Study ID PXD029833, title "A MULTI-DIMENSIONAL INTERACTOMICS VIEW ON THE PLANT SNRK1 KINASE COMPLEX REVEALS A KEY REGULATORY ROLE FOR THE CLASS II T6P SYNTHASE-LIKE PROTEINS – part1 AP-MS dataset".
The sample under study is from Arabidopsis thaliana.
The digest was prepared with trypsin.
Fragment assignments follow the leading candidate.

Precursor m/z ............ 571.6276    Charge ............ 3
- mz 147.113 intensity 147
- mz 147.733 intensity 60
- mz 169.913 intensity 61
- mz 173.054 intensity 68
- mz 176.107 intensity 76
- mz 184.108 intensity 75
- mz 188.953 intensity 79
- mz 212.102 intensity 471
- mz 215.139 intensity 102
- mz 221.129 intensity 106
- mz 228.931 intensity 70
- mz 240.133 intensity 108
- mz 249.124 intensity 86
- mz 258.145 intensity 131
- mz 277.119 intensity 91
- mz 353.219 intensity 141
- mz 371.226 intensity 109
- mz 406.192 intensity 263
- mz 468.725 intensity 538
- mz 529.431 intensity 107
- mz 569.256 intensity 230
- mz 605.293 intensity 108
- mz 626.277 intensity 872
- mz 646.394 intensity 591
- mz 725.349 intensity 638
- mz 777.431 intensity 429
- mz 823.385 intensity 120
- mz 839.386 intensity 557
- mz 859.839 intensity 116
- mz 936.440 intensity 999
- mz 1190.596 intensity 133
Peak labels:
| m/z | ion |
|---|---|
| 147.113 | y1 |
| 406.192 | y4 |
| 569.256 | y5 |
| 626.277 | y6 |
| 725.349 | y7 |
| 839.386 | y8 |
| 936.440 | y9 |
| 468.725 | y9 2+ |
| 646.394 | b6 |
| 777.431 | b7 |
| 184.108 | internal-PN-CO |
| 212.102 | internal-PN |
| 215.139 | internal-TL |
| 240.133 | internal-GVT-H2O |
| 258.145 | internal-GVT |
| 371.226 | internal-GVTL |
Suggested sequence: FKGVTLMPNVGYGSDK
Conf.: 0.99
PTMs: none
Molecular formula: C77H121N19O23S
Monoisotopic mass: 1711.8603 Da
Precursor mass error: +0.4 ppm
Matched intensity: 81%
Cleavages seen: 8 of 15
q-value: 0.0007